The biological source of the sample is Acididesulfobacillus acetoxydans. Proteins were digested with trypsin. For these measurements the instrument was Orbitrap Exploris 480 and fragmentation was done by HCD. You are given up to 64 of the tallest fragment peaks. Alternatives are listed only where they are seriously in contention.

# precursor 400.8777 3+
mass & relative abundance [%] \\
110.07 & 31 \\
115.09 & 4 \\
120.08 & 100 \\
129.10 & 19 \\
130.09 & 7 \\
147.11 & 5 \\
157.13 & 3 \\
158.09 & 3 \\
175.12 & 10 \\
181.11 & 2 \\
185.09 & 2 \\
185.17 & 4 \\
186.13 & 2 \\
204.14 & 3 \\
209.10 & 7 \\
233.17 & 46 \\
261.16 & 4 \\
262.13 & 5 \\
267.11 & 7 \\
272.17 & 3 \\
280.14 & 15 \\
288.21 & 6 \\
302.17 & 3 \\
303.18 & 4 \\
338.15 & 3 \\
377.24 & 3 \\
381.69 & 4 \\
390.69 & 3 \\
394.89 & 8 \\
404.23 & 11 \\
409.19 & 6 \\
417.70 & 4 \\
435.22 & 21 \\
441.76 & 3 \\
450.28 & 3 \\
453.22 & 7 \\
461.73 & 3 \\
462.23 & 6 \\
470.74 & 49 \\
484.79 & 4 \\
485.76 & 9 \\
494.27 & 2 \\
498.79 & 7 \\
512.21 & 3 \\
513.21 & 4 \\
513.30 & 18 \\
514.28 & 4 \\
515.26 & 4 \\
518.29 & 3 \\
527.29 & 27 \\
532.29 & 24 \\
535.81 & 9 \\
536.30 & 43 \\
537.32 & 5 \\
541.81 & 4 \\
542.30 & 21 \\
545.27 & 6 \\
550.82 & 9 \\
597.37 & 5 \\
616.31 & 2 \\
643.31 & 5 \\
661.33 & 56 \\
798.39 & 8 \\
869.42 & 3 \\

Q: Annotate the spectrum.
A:
mz,ion
110.07,immonium H
120.08,immonium F
158.09,y1-NH3
175.12,y1
181.11,internal-AH-CO
209.10,internal-AH
233.17,a2
261.16,b2
267.11,internal-HE
280.14,internal-AAH
303.18,y3
338.15,internal-AHE
404.23,y4
409.19,internal-AAHE
435.22,y8²⁺
461.73,y9-H2O²⁺
470.74,y9²⁺
515.26,y5-NH3
532.29,y5
643.31,y6-H2O
661.33,y6
798.39,y7
869.42,y8

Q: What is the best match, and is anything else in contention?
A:
1. FIAAHEQTAGR, 99%

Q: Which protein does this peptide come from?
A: Regulatory protein DeoR (DEACI_0890, A0A8S0W215), residues 85 to 95.

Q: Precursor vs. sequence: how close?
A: Since the calculated m/z is 400.8755, the error works out to +5.4 ppm.